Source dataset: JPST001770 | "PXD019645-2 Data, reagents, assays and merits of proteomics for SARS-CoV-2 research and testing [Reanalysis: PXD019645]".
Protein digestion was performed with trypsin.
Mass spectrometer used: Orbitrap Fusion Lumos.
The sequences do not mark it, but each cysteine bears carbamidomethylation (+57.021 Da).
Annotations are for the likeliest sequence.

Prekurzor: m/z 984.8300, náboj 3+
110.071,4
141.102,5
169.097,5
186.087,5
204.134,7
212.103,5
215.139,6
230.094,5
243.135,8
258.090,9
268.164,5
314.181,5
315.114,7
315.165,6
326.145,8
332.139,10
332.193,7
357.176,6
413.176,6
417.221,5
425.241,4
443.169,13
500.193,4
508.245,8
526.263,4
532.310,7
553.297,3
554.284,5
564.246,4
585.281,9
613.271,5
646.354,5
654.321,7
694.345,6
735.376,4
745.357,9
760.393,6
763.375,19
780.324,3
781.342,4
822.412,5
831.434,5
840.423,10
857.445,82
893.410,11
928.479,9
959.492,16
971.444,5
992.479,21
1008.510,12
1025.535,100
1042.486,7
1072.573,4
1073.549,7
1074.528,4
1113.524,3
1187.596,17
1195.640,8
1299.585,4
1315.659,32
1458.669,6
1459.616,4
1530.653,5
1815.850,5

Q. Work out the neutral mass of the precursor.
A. (m/z − 1.00728) × 3 = 2951.468 Da.

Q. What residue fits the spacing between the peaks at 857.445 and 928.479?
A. The gap comes to 71.034. The residue that fits is alanine (A), residue mass 71.037.

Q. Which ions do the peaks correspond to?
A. 204.134 = y2, 332.193 = y3, 532.310 = y5, 646.354 = y6, 760.393 = y7, 857.445 = y8, 928.479 = y9, 1025.535 = y10, 1195.640 = y12, 243.135 = b2, 357.176 = b3, 763.375 = b7, 959.492 = b9, 1072.573 = b10, 1187.596 = b11, 1315.659 = b12, 314.181 = y3-H2O, 315.165 = y3-NH3, 840.423 = y8-NH3, 1008.510 = y10-NH3, 508.245 = b5-NH3, 745.357 = b7-H2O, 215.139 = a2, 735.376 = a7, 141.102 = internal-PA-CO, 169.097 = internal-PA, 186.087 = internal-GQ, 212.103 = internal-NP, 230.094 = internal-PC-CO, 258.090 = internal-PC, 268.164 = internal-GLP, 326.145 = internal-PNN, 413.176 = internal-PNNS, 425.241 = internal-PVLD, 443.169 = internal-QPCG, 500.193 = internal-PCGQG, 526.263 = internal-PNNSI, 553.297 = internal-PVLDQ, 613.271 = internal-PCGQGL, 654.321 = internal-PNNSIQ, 110.071 = imm(H)

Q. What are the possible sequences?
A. {"LENPATHPVLDQPCGQGLPAPNNSIQGK": 0.99}

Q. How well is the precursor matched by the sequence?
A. The theoretical m/z is 984.8259, which gives an error of +4.1 ppm.